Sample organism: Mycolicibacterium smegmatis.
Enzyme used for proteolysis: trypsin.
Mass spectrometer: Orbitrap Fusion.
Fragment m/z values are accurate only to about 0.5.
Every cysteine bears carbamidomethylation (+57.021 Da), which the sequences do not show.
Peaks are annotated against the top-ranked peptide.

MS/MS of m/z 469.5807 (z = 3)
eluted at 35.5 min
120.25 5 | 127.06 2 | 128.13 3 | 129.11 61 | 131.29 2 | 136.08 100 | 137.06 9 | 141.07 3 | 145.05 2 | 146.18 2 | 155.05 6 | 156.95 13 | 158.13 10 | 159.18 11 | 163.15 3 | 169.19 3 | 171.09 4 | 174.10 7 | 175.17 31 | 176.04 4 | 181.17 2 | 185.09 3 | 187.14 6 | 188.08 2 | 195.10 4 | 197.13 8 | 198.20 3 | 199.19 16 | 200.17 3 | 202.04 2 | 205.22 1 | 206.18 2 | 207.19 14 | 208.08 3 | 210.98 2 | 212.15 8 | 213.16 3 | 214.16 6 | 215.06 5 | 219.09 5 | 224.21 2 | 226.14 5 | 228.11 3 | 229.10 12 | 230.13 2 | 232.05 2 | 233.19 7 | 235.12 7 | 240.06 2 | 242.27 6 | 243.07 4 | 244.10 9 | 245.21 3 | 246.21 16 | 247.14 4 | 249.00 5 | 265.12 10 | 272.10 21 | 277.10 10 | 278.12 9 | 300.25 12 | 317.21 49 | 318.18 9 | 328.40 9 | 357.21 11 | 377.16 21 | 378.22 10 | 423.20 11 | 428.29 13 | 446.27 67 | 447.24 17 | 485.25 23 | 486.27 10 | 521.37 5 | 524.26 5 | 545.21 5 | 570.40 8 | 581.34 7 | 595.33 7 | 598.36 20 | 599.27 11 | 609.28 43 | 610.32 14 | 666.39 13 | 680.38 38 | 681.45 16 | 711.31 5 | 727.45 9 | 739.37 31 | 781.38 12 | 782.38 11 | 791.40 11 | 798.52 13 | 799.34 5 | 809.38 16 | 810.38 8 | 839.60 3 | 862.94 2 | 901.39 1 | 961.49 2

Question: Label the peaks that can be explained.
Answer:
m/z 136.08: imm Y
m/z 159.18: y3 2+
m/z 175.17: y1
m/z 214.16: a2
m/z 242.27: b2
m/z 246.21: y2
m/z 317.21: y3
m/z 357.21: b3
m/z 428.29: y4-H2O
m/z 446.27: y4
m/z 447.24: y4 isotope
m/z 485.25: b4
m/z 486.27: b4 isotope
m/z 570.40: a5
m/z 598.36: b5
m/z 609.28: y5
m/z 610.32: y5 isotope
m/z 680.38: y6
m/z 681.45: y6 isotope
m/z 727.45: b6
m/z 791.40: y7-H2O
m/z 798.52: b7
m/z 799.34: b7 isotope
m/z 809.38: y7
m/z 810.38: y7 isotope
m/z 961.49: b8

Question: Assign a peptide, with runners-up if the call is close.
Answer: KLDQIEAYEAAR
Confidence: very high, 99%
Runners-up: none in contention